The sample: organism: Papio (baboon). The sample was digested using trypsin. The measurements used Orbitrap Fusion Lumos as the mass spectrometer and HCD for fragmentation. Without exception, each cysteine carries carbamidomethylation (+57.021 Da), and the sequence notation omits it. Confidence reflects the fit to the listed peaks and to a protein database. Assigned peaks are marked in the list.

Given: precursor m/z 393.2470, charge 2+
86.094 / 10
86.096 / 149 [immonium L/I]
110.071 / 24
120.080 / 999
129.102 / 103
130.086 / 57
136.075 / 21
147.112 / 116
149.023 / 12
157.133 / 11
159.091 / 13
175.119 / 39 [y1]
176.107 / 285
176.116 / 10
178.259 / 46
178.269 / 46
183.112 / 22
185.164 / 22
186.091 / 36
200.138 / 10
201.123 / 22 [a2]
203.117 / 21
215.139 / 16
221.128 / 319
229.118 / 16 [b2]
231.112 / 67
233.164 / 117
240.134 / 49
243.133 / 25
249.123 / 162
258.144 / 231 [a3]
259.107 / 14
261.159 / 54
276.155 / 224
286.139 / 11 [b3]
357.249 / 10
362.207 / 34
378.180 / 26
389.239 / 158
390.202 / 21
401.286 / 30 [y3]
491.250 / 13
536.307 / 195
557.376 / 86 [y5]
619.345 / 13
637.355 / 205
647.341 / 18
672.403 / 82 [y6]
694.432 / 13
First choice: IDGVLIR
Conf.: fairly confident, 95%
Alternatives: none in contention
Calculated monoisotopic mass: 784.4807 Da; Share of listed intensity explained: 16%; Precursor neutral mass: 784.479 Da